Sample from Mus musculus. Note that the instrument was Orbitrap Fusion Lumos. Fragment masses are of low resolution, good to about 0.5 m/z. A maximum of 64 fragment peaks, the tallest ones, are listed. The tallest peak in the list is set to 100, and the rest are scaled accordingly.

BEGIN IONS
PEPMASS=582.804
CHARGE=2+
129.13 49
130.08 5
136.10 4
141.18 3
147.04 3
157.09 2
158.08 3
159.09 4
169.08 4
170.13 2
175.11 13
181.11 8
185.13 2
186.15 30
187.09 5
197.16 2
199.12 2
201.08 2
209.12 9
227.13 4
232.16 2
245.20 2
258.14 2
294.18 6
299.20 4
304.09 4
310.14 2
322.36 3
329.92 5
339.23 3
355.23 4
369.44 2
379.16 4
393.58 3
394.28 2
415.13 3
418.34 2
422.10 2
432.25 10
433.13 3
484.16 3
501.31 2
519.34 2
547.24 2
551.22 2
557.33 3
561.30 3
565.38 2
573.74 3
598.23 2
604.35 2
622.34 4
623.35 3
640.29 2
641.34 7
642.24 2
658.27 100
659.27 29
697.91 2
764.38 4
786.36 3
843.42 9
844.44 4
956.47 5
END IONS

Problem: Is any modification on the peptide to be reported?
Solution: Yes, report ammonia loss on the N-terminus.

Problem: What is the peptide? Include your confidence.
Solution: (-nh3)-QPLGKPEQER, 99%

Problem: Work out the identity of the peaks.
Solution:
* 175.11 = y_1
* 432.25 = y_3
* 561.30 = y_4
* 658.27 = y_5
* 786.36 = y_6
* 843.42 = y_7
* 956.47 = y_8
* 209.12 = b_2
* 379.16 = b_4
* 604.35 = b_6
* 157.09 = y_1-H2O
* 158.08 = y_1-NH3
* 640.29 = y_5-H2O
* 641.34 = y_5-NH3
* 181.11 = a_2
* 294.18 = a_3
* 433.13 = y_3 13C
* 642.24 = y_5-NH3 13C
* 659.27 = y_5 13C

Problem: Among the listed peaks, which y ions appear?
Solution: y1, y3, y4, y5, y6, y7 and y8.

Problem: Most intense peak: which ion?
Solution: Peak m/z 658.27 -> y_5: the last 5 residues (PEQER), charge 1+.